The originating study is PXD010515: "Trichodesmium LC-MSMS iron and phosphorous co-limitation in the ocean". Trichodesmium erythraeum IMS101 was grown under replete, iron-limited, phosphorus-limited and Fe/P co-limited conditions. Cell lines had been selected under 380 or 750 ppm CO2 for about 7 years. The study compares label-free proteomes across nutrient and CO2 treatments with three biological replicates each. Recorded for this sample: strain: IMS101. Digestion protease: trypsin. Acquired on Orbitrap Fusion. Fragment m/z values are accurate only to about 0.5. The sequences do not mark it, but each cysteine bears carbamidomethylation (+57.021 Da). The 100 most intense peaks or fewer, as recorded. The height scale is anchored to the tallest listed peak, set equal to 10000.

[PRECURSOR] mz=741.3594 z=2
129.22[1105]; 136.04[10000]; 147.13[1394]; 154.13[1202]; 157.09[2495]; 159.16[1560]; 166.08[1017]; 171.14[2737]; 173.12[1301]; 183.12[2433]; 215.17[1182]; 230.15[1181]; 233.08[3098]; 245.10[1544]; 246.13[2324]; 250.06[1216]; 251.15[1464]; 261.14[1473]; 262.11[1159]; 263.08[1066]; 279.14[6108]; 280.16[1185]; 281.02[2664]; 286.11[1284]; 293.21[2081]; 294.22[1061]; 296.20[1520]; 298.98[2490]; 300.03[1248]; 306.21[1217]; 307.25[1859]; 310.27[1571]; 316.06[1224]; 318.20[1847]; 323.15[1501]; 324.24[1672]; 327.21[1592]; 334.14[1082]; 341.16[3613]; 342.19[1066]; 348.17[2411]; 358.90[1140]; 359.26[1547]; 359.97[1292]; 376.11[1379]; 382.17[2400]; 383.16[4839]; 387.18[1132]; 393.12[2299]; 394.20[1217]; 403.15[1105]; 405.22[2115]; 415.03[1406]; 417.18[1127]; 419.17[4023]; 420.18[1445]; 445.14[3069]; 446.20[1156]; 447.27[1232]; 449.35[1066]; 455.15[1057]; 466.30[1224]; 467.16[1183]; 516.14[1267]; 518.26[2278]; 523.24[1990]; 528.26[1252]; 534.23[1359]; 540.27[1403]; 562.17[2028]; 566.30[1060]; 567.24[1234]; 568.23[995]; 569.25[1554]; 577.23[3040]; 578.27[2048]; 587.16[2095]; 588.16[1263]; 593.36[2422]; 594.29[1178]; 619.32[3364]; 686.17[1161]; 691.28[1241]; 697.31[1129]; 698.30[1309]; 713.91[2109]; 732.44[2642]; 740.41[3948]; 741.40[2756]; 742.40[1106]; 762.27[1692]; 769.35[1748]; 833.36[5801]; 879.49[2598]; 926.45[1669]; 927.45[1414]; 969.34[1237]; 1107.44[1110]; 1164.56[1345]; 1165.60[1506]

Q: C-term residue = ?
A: Lysine (K)

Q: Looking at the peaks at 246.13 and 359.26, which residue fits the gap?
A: Gap 113.13: leucine or isoleucine (L/I), residue mass 113.08.

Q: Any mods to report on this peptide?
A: Nope.

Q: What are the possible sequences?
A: YDNYWFAYIVK
Estimated probability: 99%
Also possible: none close

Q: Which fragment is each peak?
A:
147.13 y1
159.16 imm(W)
246.13 y2
251.15 a2
261.14 b2-H2O
279.14 b2
341.16 y3-H2O
359.26 y3
376.11 b3-NH3
393.12 b3
593.36 y5
594.29 y5 iso1
732.44 p-H2O++
926.45 y7